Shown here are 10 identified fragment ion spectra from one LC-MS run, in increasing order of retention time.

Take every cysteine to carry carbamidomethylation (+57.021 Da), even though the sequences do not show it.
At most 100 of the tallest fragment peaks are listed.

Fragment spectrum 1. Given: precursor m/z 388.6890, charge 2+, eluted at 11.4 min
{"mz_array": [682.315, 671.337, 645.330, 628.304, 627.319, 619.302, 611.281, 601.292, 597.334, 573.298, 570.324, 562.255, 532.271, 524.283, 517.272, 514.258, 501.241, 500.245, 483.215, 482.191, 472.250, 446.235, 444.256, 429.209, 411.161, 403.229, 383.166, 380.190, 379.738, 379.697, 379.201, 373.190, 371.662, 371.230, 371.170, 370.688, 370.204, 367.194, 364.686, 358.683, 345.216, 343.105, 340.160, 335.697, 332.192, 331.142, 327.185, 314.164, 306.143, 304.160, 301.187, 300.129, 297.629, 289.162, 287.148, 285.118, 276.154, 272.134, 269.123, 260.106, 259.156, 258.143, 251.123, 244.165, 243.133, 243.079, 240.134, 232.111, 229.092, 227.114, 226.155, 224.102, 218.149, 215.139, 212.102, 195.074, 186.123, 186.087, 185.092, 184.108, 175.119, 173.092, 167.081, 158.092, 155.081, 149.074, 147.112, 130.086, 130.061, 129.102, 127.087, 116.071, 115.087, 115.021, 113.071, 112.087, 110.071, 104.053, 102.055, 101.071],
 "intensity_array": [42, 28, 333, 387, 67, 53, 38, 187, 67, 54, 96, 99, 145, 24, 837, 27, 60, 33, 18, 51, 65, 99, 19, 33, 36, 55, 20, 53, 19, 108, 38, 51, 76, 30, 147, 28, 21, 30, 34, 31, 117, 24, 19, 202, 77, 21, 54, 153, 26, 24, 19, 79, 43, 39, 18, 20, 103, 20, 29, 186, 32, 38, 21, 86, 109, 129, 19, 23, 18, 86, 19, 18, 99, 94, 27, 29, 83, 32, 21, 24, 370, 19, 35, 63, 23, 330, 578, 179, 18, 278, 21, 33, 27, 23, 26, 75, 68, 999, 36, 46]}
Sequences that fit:
  MQANNAK (99%)
Matched peaks: y1 +K at 147.112, y2 +A at 218.149, y3 +N at 332.192, y4 +N at 446.235, y5 +A at 517.272, y6 +Q at 645.330, b2 +MQ at 260.106, b3 +A at 331.142, y1-H2O at 129.102, y1-NH3 at 130.086, y4-NH3 at 429.209, y5-NH3 at 500.245, y6-NH3 at 628.304, b2-NH3 at 243.079, a2 at 232.111, int AN-CO at 158.092, int AN at 186.087, int NN at 229.092, int ANN at 300.129, imm Q at 101.071, imm M at 104.053

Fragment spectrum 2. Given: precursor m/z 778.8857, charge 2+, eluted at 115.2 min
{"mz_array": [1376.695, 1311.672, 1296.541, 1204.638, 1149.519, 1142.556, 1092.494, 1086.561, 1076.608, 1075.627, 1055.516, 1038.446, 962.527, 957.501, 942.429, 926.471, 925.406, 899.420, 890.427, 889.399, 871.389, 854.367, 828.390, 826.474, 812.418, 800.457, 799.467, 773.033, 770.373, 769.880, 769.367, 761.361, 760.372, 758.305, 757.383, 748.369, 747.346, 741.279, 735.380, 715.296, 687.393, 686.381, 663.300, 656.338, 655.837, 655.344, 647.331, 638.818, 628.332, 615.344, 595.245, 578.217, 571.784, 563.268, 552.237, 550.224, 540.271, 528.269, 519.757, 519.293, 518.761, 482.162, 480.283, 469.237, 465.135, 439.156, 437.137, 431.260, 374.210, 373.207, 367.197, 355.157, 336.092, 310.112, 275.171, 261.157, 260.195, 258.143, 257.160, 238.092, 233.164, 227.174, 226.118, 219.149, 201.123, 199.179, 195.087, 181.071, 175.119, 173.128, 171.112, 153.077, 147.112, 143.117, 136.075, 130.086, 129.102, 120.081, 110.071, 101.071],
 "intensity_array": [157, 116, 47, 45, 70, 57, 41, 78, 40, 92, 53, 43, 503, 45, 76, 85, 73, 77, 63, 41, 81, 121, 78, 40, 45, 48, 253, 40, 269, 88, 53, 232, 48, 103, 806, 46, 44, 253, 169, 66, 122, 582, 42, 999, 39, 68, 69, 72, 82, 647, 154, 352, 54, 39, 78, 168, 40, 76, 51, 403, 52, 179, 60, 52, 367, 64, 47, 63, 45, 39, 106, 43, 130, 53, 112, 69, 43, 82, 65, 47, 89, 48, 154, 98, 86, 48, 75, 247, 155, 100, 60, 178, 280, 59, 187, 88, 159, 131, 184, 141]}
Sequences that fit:
  (+43.01)-HGDEIYIAPSGVQK (99%)
Matched peaks: y1 +K at 147.112, y2 +Q at 275.171, y4 +GV at 431.260, y6 +PS at 615.344, y7 +A at 686.381, y8 +I at 799.467, y9 +Y at 962.527, y13 at 1376.695, b1 +(+43.01)-H at 181.071, b2 +G at 238.092, b4 +DE at 482.162, b5 +I at 595.245, b6 +Y at 758.305, b7 +I at 871.389, b8 +A at 942.429, y1-H2O at 129.102, y1-NH3 at 130.086, y2-H2O at 257.160, y2-NH3 at 258.143, a1 at 153.077, parent-H2O 2+ at 769.880, parent-NH3 2+ at 770.373, int PSGVQ at 469.237, imm Q at 101.071, imm H at 110.071, imm Y at 136.075

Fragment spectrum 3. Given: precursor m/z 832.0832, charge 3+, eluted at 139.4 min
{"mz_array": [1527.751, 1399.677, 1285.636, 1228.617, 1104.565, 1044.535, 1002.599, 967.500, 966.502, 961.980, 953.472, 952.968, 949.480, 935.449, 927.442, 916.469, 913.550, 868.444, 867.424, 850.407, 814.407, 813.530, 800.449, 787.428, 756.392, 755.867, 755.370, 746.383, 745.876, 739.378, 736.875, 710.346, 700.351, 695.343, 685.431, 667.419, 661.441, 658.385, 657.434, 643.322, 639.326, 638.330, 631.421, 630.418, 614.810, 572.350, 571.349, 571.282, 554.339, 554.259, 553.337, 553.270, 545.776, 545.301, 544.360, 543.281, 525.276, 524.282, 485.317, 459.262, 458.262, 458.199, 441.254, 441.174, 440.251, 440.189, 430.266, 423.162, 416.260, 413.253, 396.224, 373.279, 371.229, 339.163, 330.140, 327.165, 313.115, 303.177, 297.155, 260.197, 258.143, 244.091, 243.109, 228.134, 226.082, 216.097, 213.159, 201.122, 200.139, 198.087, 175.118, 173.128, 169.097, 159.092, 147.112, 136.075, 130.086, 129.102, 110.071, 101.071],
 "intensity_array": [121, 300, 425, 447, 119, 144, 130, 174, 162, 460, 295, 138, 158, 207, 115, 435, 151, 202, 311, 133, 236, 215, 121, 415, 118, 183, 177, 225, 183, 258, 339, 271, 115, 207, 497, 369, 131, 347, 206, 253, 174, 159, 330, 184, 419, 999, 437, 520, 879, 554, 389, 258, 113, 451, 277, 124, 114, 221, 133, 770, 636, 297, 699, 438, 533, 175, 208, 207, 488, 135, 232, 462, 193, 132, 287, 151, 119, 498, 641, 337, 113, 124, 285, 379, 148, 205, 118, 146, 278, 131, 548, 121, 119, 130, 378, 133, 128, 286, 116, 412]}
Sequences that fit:
  QNSQLPAQVQNGPSQEELEIQR picked at isotope +1 (90%)
Matched peaks: y1 +R at 175.118, y2 +Q at 303.177, y3 +I at 416.260, y4 +E at 545.301, y5 +L at 658.385, y6 +E at 787.428, y7 +E at 916.469, y8 +Q at 1044.535, y10 +PS at 1228.617, y10 2+ at 614.810, y11 +G at 1285.636, y11 2+ at 643.322, y12 +N at 1399.677, y12 2+ at 700.351, y13 +Q at 1527.751, y17 2+ at 961.980, b2 +QN at 243.109, b3 +S at 330.140, b4 +Q at 458.199, b5 +L at 571.282, b7 +PA at 739.378, b8 +Q at 867.424, b9 +V at 966.502, y13-H2O 2+ at 755.370, y13-NH3 2+ at 755.867, y17-H2O 2+ at 952.968, y17-NH3 2+ at 953.472, b2-NH3 at 226.082, b3-NH3 at 313.115, b4-H2O at 440.189, b4-NH3 at 441.174, b5-H2O at 553.270, b5-NH3 at 554.259, b8-NH3 at 850.407, b9-NH3 at 949.480, a1 at 101.071, int PAQ at 297.155, int PAQV at 396.224, int PAQVQ at 524.282, b9 M+1 at 967.500

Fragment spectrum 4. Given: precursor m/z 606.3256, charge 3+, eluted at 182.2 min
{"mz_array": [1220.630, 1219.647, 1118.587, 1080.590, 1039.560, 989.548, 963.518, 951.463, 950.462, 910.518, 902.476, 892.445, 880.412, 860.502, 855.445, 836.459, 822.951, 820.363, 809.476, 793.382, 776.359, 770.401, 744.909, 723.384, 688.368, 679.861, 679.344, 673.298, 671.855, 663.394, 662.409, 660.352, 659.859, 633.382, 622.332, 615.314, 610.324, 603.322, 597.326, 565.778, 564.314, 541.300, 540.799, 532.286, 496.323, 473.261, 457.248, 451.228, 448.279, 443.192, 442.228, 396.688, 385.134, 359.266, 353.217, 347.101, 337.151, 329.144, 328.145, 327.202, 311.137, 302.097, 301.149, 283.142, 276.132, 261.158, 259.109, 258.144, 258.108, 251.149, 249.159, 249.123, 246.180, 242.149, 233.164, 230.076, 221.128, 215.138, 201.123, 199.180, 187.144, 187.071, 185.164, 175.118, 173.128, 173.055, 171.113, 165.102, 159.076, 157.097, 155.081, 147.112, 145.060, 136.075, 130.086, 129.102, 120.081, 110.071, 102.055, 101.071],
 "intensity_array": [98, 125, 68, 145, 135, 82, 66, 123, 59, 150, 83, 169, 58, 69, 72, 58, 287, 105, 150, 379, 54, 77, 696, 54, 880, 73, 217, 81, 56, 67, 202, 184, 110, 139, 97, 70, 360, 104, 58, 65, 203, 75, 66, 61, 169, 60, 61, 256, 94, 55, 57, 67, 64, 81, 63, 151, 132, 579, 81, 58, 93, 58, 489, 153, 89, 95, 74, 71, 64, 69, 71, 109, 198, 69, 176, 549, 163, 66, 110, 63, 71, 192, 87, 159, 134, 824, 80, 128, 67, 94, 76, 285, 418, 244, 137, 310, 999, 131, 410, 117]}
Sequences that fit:
  (+43.01)-EGVIGVTEEQVHHIVK (90%)
Matched peaks: y1 +K at 147.112, y2 +V at 246.180, y3 +I at 359.266, y4 +H at 496.323, y5 +H at 633.382, y7 +QV at 860.502, y8 +E at 989.548, y9 +E at 1118.587, y10 +T at 1219.647, y10 2+ at 610.324, y11 2+ +V at 659.859, y12 2+ +G at 688.368, y13 2+ +I at 744.909, y15 2+ +GV at 822.951, b1 +(+43.01)-E at 173.055, b2 +G at 230.076, b3 +V at 329.144, b4 +I at 442.228, y1-H2O at 129.102, y1-NH3 at 130.086, y12-NH3 2+ at 679.861, b3-H2O at 311.137, a1 at 145.060, a3 at 301.149, int GV at 157.097, int IG at 171.113, int VT-CO at 173.128, int VT at 201.123, int HI at 251.149, int EQ at 258.108, int GVT at 258.144, int GVIG at 327.202, imm Q at 101.071, imm E at 102.055, imm H at 110.071

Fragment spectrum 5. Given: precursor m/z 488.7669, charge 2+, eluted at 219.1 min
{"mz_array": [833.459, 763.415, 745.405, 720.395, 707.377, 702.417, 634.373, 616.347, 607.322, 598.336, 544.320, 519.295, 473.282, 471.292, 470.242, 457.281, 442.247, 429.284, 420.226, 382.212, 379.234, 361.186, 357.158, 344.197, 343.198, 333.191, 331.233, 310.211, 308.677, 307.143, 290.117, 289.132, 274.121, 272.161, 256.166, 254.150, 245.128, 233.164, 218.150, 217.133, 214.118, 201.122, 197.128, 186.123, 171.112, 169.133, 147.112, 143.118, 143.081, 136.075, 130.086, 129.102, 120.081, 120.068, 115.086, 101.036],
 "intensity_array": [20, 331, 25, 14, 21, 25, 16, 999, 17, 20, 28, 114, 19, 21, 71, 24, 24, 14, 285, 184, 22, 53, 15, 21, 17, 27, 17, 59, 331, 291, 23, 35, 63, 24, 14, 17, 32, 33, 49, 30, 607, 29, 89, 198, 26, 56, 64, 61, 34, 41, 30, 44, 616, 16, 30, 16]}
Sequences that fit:
  (+43.01)-GIFPVLCK (99%)
Matched peaks: y1 +K at 147.112, y2 +C at 307.143, y3 +L at 420.226, y4 +V at 519.295, y5 +P at 616.347, y5 2+ at 308.677, y6 +F at 763.415, y6 2+ at 382.212, b1 +(+43.01)-G at 101.036, b2 +I at 214.118, b3 +F at 361.186, y1-H2O at 129.102, y1-NH3 at 130.086, y2-H2O at 289.132, y2-NH3 at 290.117, a2 at 186.123, a3 at 333.191, int PV-CO at 169.133, int PV at 197.128, int FP-CO at 217.133, int FP at 245.128, int LC at 274.121, int PVL at 310.211, int FPV at 344.197, int IFPV at 457.281, int PVLC at 470.242, imm F at 120.081

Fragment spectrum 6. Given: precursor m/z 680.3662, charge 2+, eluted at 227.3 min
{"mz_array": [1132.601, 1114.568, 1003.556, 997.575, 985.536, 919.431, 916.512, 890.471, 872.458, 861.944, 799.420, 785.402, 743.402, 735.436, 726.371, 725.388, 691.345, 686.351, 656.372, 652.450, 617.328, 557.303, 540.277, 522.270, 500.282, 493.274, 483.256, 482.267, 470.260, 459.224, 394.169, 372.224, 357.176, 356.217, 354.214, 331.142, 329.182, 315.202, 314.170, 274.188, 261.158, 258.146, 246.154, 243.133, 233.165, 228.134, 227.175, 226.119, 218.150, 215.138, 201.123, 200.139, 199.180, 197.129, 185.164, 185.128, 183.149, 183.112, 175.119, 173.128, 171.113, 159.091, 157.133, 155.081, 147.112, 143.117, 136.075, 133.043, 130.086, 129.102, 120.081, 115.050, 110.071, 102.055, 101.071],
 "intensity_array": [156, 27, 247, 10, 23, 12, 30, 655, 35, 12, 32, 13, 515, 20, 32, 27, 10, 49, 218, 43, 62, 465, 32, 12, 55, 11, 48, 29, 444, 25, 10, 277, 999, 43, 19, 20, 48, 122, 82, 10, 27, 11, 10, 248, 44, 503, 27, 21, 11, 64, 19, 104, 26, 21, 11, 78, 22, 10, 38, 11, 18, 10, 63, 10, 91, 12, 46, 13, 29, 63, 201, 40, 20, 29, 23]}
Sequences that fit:
  (+43.01)-AIELFSVGQGPAK (99%)
Matched peaks: y1 +K at 147.112, y2 +A at 218.150, y3 +P at 315.202, y4 +G at 372.224, y5 +Q at 500.282, y6 +G at 557.303, y7 +V at 656.372, y8 +S at 743.402, y9 +F at 890.471, y10 +L at 1003.556, y11 +E at 1132.601, b1 +(+43.01)-A at 115.050, b2 +I at 228.134, b3 +E at 357.176, b4 +L at 470.260, b5 +F at 617.328, y1-H2O at 129.102, y1-NH3 at 130.086, y2-NH3 at 201.123, y4-H2O at 354.214, y5-NH3 at 483.256, y6-NH3 at 540.277, y8-H2O at 725.388, y8-NH3 at 726.371, y9-H2O at 872.458, y10-H2O at 985.536, y10-H2O 2+ at 493.274, b6-H2O at 686.351, a2 at 200.139, a3 at 329.182, int GP at 155.081, int IE-CO at 215.138, int GPA at 226.119, int LF-CO at 233.165, int IE at 243.133, int LF at 261.158, int IEL at 356.217, imm Q at 101.071, imm E at 102.055, imm F at 120.081

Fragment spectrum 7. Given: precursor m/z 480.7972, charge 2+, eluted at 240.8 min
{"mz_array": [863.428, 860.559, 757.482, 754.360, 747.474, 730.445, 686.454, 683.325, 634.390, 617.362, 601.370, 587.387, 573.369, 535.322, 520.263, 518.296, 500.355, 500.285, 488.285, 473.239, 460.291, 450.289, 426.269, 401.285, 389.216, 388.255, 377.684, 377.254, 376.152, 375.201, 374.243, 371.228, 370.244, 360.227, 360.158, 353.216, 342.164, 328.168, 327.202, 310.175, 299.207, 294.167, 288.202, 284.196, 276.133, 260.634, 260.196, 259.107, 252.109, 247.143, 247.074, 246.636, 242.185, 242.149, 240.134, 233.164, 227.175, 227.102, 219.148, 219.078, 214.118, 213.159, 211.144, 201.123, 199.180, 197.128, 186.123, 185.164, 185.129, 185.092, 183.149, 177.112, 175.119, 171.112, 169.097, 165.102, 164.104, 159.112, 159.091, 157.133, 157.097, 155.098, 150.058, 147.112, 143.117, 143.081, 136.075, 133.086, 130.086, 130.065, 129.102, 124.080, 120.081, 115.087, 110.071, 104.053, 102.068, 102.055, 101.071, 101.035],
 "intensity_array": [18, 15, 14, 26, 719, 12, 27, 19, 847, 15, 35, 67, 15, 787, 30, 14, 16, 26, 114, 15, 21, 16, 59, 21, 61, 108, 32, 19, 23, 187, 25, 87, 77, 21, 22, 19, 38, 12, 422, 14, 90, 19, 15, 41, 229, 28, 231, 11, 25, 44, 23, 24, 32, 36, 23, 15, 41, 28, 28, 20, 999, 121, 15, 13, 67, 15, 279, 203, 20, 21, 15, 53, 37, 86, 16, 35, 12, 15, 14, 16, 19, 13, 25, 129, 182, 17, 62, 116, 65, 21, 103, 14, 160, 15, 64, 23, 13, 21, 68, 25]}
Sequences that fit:
  (+43.01)-GILVFQLK (99%)
Matched peaks: y1 +K at 147.112, y2 +L at 260.196, y3 +Q at 388.255, y4 +F at 535.322, y5 +V at 634.390, y6 +L at 747.474, y6 2+ at 374.243, y7 +I at 860.559, b1 +(+43.01)-G at 101.035, b2 +I at 214.118, b3 +L at 327.202, b4 +V at 426.269, y1-H2O at 129.102, y1-NH3 at 130.086, y2-H2O at 242.185, y3-H2O at 370.244, y3-NH3 at 371.228, y4-NH3 at 518.296, y5-NH3 at 617.362, y6-NH3 at 730.445, a2 at 186.123, a3 at 299.207, int LV-CO at 185.164, int IL-CO at 199.180, int LV at 213.159, int VF-CO at 219.148, int IL at 227.175, int QL at 242.149, int VF at 247.143, int FQ at 276.133, int LVF at 360.227, int VFQ at 375.201, int FQL at 389.216, int LVFQ at 488.285, imm Q at 101.071, imm F at 120.081

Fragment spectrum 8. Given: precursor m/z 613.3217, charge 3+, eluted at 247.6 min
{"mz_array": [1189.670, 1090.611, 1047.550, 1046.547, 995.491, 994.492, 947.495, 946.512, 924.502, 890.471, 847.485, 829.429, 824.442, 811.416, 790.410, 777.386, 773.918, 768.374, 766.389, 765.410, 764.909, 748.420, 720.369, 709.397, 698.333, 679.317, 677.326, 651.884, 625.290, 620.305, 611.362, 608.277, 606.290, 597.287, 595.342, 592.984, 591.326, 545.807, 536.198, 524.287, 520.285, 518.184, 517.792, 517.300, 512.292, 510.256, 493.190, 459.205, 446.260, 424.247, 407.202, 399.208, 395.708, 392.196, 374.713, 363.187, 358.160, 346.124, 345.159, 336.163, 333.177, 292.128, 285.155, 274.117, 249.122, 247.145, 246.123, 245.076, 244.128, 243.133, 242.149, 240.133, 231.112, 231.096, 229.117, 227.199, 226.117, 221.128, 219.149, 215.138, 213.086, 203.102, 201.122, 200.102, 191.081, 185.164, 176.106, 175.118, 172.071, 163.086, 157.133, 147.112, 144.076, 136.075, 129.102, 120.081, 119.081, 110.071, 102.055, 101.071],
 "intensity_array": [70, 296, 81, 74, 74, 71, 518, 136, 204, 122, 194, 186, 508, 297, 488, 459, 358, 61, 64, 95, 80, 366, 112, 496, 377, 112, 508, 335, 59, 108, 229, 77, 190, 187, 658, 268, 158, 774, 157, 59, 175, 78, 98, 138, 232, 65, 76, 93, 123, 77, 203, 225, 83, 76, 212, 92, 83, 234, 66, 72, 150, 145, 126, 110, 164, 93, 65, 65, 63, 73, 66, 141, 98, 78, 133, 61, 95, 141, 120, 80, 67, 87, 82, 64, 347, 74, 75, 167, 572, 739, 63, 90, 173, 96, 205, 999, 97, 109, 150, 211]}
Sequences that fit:
  (+43.01)-FTEDLVGSVVHVLSHR (99%)
Matched peaks: y1 +R at 175.118, y3 +SH at 399.208, y4 +L at 512.292, y5 +V at 611.362, y6 +H at 748.420, y6 2+ at 374.713, y7 +V at 847.485, y7 2+ at 424.247, y9 2+ +SV at 517.300, y10 +G at 1090.611, y10 2+ at 545.807, y11 +V at 1189.670, y11 2+ at 595.342, y12 2+ +L at 651.884, y13 2+ +D at 709.397, y14 2+ +E at 773.918, y15 2+ +T at 824.442, b1 +(+43.01)-F at 191.081, b2 +T at 292.128, b4 +ED at 536.198, y14-H2O 2+ at 764.909, y14-NH3 2+ at 765.410, b2-H2O at 274.117, b4-H2O at 518.184, a1 at 163.086, int LS at 201.122, int TE-CO at 203.102, int TE-H2O at 213.086, int VGS-H2O at 226.117, int DL at 229.117, int TE at 231.096, int VGS at 244.128, int ED at 245.076, int TED at 346.124, int EDL at 358.160, int TEDL at 459.205, imm E at 102.055, imm H at 110.071, imm F at 120.081

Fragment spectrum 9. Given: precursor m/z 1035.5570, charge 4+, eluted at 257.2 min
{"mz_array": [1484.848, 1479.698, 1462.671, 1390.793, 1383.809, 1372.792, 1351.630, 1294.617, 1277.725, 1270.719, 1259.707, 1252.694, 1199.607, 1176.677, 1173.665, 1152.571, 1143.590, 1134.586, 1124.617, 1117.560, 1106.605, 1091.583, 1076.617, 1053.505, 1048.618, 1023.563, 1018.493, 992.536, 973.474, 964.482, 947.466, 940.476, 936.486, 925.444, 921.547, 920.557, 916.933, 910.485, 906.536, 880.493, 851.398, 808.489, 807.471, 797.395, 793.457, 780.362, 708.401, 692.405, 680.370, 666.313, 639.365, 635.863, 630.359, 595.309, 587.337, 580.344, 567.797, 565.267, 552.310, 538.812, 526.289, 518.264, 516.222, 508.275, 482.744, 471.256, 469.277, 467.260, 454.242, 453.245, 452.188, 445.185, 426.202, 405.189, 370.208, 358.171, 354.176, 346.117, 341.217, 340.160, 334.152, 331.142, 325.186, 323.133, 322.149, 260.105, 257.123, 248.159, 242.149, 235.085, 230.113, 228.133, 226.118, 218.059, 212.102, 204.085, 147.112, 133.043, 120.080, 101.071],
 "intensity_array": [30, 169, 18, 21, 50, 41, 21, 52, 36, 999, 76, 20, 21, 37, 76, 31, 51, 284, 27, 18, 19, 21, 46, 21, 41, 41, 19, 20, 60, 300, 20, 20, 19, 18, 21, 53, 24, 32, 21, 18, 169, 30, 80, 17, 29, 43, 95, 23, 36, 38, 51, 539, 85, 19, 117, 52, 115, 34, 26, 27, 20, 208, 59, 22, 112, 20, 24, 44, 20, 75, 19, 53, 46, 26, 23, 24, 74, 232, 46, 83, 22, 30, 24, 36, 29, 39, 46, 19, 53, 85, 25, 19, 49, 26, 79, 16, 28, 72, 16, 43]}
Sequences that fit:
  (+43.01)-GVDHLTNAIAVCGQPQQLLQVLQQTLPPPVFQMLLTK (99%)
Matched peaks: y1 +K at 147.112, y2 +T at 248.159, y7 at 880.493, y9 +PV at 1076.617, y9 2+ at 538.812, y10 +P at 1173.665, y10 2+ at 587.337, y11 +P at 1270.719, y11 2+ at 635.863, y12 +L at 1383.809, y12 2+ at 692.405, y13 +T at 1484.848, b4 at 452.188, b5 +L at 565.267, b6 +T at 666.313, b7 +N at 780.362, b8 +A at 851.398, b8 2+ at 426.202, b9 +I at 964.482, b9 2+ at 482.744, b10 2+ +A at 518.264, b11 +V at 1134.586, b11 2+ at 567.797, b12 +C at 1294.617, b13 +G at 1351.630, b14 +Q at 1479.698, b17 2+ +PQQ at 916.933, b18 2+ +L at 973.474, b21 2+ +LQV at 1143.590, b10-NH3 at 1018.493, b11-NH3 at 1117.560, b14-NH3 at 1462.671, a9 at 936.486, int QT-H2O at 212.102, int CG at 218.059, int QP at 226.118, int QV at 228.133, int QT at 230.113, int QL at 242.149, int QQ at 257.123, int VC at 260.105, int AVC at 331.142, int QQT-H2O at 340.160, int LQV at 341.217, int CGQ at 346.117, int QPQ at 354.176, int QQT at 358.171, int QQL at 370.208, int VCGQ at 445.185, int PQQL at 467.260, int QVLQ at 469.277, int LQQT at 471.256, int PQQLL at 580.344, int PQQLLQ at 708.401, imm Q at 101.071, imm F at 120.080, imm C(cam) at 133.043

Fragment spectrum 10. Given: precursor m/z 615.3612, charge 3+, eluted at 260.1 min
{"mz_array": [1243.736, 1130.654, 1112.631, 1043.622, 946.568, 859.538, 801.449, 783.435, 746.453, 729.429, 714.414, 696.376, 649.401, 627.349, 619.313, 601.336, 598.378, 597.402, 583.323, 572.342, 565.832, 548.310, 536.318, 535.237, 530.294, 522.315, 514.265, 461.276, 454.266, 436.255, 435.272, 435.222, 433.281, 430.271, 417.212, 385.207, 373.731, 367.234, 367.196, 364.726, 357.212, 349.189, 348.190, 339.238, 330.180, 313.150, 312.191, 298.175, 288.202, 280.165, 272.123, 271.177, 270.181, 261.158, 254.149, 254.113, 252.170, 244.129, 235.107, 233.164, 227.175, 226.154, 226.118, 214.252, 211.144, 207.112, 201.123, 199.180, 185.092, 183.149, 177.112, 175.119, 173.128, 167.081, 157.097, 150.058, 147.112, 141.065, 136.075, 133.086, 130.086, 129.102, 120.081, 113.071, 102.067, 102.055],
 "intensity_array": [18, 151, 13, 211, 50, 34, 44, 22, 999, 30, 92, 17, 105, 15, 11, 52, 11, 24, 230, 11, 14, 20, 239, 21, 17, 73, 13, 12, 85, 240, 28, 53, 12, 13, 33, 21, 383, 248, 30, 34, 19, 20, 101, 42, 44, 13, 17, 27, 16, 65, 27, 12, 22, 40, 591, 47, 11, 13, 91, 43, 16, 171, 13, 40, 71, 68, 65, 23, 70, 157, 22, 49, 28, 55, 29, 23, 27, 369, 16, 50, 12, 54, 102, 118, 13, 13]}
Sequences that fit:
  (+43.01)-PLLSFISPSIPITFLR (99%)
Matched peaks: y1 +R at 175.119, y2 +L at 288.202, y3 +F at 435.272, y4 +T at 536.318, y5 +I at 649.401, y6 +P at 746.453, y6 2+ at 373.731, y7 +I at 859.538, y7 2+ at 430.271, y8 +S at 946.568, y9 +P at 1043.622, y9 2+ at 522.315, y10 +S at 1130.654, y10 2+ at 565.832, y11 +I at 1243.736, b1 +(+43.01)-P at 141.065, b2 +L at 254.149, b3 +L at 367.234, b4 +S at 454.266, b5 +F at 601.336, b6 +I at 714.414, b7 +S at 801.449, y2-NH3 at 271.177, y6-NH3 at 729.429, y6-H2O 2+ at 364.726, b4-H2O at 436.255, b5-H2O at 583.323, b7-H2O at 783.435, a1 at 113.071, a2 at 226.154, a3 at 339.238, int SP-CO at 157.097, int SP-H2O at 167.081, int LS-CO at 173.128, int IP-CO at 183.149, int SP at 185.092, int LL-CO at 199.180, int LS at 201.123, int SF-CO at 207.112, int IP at 211.144, int LL at 227.175, int FI-CO at 233.164, int SF at 235.107, int SPS-H2O at 254.113, int FI at 261.158, int SPS at 272.123, int ISP-H2O at 280.165, int ISP at 298.175, int PIT at 312.191, int LSF-H2O at 330.180, int LSF at 348.190, int ISPS at 385.207, int SFIS at 435.222, int LLSF at 461.276, int PITFL at 572.342, imm F at 120.081

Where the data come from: Sampled organism(s): Homo sapiens. Sample details: material: cell line; strain: 59M. The peptides come from proteins digested with trypsin. Fragmentation mode: HCD.